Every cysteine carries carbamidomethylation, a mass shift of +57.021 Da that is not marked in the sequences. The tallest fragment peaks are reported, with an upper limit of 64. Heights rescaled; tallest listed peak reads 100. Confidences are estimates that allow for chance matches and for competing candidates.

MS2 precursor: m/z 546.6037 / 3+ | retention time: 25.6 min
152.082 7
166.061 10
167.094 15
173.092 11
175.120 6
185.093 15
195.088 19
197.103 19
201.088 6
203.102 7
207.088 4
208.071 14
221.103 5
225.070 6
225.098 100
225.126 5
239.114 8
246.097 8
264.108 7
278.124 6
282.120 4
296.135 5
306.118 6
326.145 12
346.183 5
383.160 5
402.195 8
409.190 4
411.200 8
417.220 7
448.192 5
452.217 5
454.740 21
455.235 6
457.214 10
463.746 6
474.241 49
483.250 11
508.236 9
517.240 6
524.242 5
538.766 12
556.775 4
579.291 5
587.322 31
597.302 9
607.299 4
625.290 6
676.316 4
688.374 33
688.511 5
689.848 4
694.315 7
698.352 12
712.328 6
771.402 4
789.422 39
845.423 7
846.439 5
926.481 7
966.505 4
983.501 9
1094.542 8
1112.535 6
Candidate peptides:
* SHTTVEGHTTIGAGNR - 0.99
Mods: none
Elemental formula: C66H108N24O25
Theoretical neutral mass: 1636.7917 Da
Precursor mass error: -1.5 ppm
Bond coverage: 12 of 15
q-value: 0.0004
Source protein: Acyl-[acyl-carrier-protein]--UDP-N-acetylglucosamine O-acyltransferase (lpxA, Q1LNE6)
Protein positions: 42-57
Protein's organism: Cupriavidus metallidurans
Measured neutral mass: 1636.789 Da
Stretches of unproven order: S1-H2, T4-V5, G14-N15
Fragment annotation: 167.094 is internal GH-CO | 175.120 is y1 | 185.093 is internal TT-H2O | 195.088 is internal GH | 197.103 is a2 | 203.102 is internal TT | 207.088 is b2-H2O | 221.103 is internal HT-H2O | 225.098 is b2 | 239.114 is internal HT | 278.124 is internal GHT-H2O | 296.135 is internal GHT | 326.145 is b3 | 346.183 is y3 | 417.220 is y4 | 454.740 is y9-H2O^2 | 455.235 is y9-NH3^2 | 457.214 is y5-NH3 | 463.746 is y9^2 | 474.241 is y5 | 483.250 is y10-H2O^2 | 517.240 is b10-H2O^2 | 556.775 is y11^2 | 587.322 is y6 | 597.302 is y12-H2O^2 | 688.374 is y7 | 694.315 is b7-H2O | 698.352 is y14-H2O^2 | 712.328 is b7 | 789.422 is y8 | 926.481 is y9 | 983.501 is y10 | 1094.542 is y11-H2O | 1112.535 is y11

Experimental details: Species sampled: Cupriavidus metallidurans CH34. The protein sample was treated with trypsin for digestion. The measurements used Orbitrap Exploris 480 as the mass spectrometer and HCD for fragmentation.